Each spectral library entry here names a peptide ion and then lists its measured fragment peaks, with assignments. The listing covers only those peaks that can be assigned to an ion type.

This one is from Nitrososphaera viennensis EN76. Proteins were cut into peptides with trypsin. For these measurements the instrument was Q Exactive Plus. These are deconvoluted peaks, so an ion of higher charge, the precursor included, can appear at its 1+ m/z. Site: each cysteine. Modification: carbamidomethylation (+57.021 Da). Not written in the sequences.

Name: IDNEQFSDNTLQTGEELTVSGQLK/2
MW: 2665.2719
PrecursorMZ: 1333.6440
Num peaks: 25
258.1098 45 int EQ
260.1961 72 y2
372.1501 48 int NEQ
445.2779 197 y4
472.2034 130 b4
532.3104 897 y5
600.2634 169 b5
631.3777 90 y6
729.3209 53 b6-H2O
730.3152 101 b6-NH3
732.4188 406 y7
747.3404 86 b6
974.5540 90 y9
1103.6132 50 y10
1160.6091 337 y11
1261.6617 999 y12
1372.6797 54 y13-NH3
1389.7231 329 y13
1502.7932 173 y14
1603.8643 109 y15
1717.9167 54 y16
1832.9230 146 y17
1902.9178 52 y18-NH3
1919.9629 616 y18
2067.0017 67 y19
How sure: confident, 99%